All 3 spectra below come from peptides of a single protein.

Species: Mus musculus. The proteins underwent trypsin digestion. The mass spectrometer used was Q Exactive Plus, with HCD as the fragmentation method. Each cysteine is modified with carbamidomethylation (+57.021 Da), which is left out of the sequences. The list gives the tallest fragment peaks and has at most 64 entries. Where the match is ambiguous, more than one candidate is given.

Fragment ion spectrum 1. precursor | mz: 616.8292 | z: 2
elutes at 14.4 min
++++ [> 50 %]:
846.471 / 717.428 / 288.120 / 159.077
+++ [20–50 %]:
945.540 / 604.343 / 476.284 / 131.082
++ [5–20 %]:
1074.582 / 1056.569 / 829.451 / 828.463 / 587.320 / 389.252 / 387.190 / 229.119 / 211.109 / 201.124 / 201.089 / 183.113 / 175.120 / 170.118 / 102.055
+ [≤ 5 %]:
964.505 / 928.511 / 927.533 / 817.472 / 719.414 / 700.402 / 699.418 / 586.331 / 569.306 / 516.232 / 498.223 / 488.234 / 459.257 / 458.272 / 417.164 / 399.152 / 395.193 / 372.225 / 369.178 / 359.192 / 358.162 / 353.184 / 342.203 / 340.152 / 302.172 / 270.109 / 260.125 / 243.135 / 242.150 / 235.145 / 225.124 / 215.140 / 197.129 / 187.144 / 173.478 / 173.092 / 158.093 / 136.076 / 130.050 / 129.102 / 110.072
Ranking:
1. SAEVELQSK(+86.04)R (confidence 90%)
What each peak is: y1 at 175.120 | y2 at 389.252 | y3 at 476.284 | y4 at 604.343 | y5 at 717.428 | y6 at 846.471 | y7 at 945.540 | y8 at 1074.582 | b2 at 159.077 | b3 at 288.120 | b4 at 387.190 | b5 at 516.232 | y1-NH3 at 158.093 | y2-NH3 at 372.225 | y3-H2O at 458.272 | y3-NH3 at 459.257 | y4-H2O at 586.331 | y4-NH3 at 587.320 | y5-H2O at 699.418 | y5-NH3 at 700.402 | y6-H2O at 828.463 | y6-NH3 at 829.451 | y7-H2O at 927.533 | y7-NH3 at 928.511 | y8-H2O at 1056.569 | b3-H2O at 270.109 | b4-H2O at 369.178 | b5-H2O at 498.223 | a2 at 131.082 | a3 at 260.125 | a4 at 359.192 | a5 at 488.234 | internal AE-CO at 173.092 | internal AE at 201.089 | internal EV-CO at 201.124 | internal EV-H2O at 211.109 | internal EL-CO at 215.140 | internal EL-H2O at 225.124 | internal EV at 229.119 | internal LQ at 242.150 | internal EL at 243.135 | internal SK(+86.04) at 302.172 | internal EVE-H2O at 340.152 | internal VEL at 342.203 | internal EVE at 358.162 | imm E at 102.055

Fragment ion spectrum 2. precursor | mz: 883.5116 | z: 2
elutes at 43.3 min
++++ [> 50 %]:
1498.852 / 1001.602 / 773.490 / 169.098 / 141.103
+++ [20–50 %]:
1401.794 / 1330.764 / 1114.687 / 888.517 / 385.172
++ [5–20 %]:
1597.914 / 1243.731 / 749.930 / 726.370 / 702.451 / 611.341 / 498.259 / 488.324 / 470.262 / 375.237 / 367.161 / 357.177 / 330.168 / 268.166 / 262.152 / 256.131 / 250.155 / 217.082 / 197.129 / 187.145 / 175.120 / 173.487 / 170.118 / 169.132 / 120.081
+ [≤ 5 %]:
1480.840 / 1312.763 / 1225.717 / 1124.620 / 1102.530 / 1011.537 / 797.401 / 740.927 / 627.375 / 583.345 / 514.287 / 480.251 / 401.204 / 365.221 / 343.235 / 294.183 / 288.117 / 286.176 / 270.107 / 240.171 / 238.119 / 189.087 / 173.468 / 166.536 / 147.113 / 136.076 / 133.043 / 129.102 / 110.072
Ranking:
1. APVPASELLDAK(+86.04)ILSR (confidence 90%)
What each peak is: y1 at 175.120 | y2 at 262.152 | y3 at 375.237 | y4 at 488.324 | y5 at 702.451 | y6 at 773.490 | y7 at 888.517 | y8 at 1001.602 | y9 at 1114.687 | y10 at 1243.731 | y11 at 1330.764 | y12 at 1401.794 | y13 at 1498.852 | y13(2+) at 749.930 | y14 at 1597.914 | b2 at 169.098 | b3 at 268.166 | b4 at 365.221 | y10-H2O at 1225.717 | y11-H2O at 1312.763 | y13-H2O at 1480.840 | y13-H2O(2+) at 740.927 | b3-H2O at 250.155 | a2 at 141.103 | a3 at 240.171 | internal PV-CO at 169.132 | internal SE-CO at 189.087 | internal PV at 197.129 | internal SE at 217.082 | internal PAS-H2O at 238.119 | internal PAS at 256.131 | internal AK(+86.04) at 286.176 | internal PVP at 294.183 | internal SEL at 330.168 | internal PASE at 385.172 | internal DAK(+86.04) at 401.204 | internal PASEL at 498.259 | internal LDAK(+86.04) at 514.287 | internal PASELL at 611.341

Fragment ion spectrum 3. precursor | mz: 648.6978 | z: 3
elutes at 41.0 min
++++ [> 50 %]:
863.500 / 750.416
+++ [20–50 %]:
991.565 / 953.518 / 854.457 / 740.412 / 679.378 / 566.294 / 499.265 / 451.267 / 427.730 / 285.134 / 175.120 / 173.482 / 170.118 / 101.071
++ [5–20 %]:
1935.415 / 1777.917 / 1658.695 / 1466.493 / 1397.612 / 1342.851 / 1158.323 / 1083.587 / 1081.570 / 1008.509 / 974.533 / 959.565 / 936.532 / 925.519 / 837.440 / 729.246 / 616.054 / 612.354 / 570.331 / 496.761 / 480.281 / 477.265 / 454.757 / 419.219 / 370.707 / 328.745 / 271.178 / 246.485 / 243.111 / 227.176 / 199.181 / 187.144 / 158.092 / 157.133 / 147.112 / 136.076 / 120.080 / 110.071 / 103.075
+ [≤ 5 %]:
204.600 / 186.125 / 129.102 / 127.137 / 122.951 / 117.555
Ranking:
1. FHK(+86.04)LQNVQIALDYLR (confidence 90%)
What each peak is: y1 at 175.120 | y3 at 451.267 | y4 at 566.294 | y5 at 679.378 | y6 at 750.416 | y7 at 863.500 | y8 at 991.565 | b2 at 285.134 | b3 at 499.265 | b4 at 612.354 | b5 at 740.412 | b5(2+) at 370.707 | b6 at 854.457 | b6(2+) at 427.730 | b7 at 953.518 | b7(2+) at 477.265 | b8 at 1081.570 | y1-NH3 at 158.092 | y2-NH3 at 271.178 | y8-NH3 at 974.533 | b6-NH3 at 837.440 | b6-NH3(2+) at 419.219 | internal QN at 243.111 | imm Q at 101.071 | imm H at 110.071 | imm F at 120.080 | imm Y at 136.076

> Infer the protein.
Plectin (Plec, Q9QXS1).